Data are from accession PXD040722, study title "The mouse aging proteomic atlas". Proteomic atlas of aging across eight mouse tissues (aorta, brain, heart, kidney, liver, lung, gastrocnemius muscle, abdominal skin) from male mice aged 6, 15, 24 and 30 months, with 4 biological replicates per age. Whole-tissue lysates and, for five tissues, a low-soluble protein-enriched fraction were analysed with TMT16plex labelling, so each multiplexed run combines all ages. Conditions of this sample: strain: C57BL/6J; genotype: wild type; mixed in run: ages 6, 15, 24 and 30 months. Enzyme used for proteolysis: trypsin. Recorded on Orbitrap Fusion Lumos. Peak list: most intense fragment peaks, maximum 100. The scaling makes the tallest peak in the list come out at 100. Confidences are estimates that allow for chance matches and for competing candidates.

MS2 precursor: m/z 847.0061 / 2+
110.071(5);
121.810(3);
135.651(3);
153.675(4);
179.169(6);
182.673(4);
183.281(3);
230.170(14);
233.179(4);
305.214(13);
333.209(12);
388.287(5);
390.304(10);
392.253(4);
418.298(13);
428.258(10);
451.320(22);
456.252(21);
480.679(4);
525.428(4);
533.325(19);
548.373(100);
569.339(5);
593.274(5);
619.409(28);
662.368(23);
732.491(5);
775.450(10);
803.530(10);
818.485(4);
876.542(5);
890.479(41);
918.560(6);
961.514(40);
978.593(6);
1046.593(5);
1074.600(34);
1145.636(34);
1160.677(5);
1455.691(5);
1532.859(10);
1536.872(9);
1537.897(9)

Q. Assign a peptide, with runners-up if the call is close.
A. [TMTpro]-IDELDAIAPK[TMTpro] (very high)

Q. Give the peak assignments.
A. y1 451.320, y2 548.373, y3 619.409, y4 732.491, y5 803.530, y6 918.560, y8 1160.677, b1 418.298, b2 533.325, b3 662.368, b4 775.450, b5 890.479, b6 961.514, b7 1074.600, b8 1145.636, a1 390.304, intact tag 305.214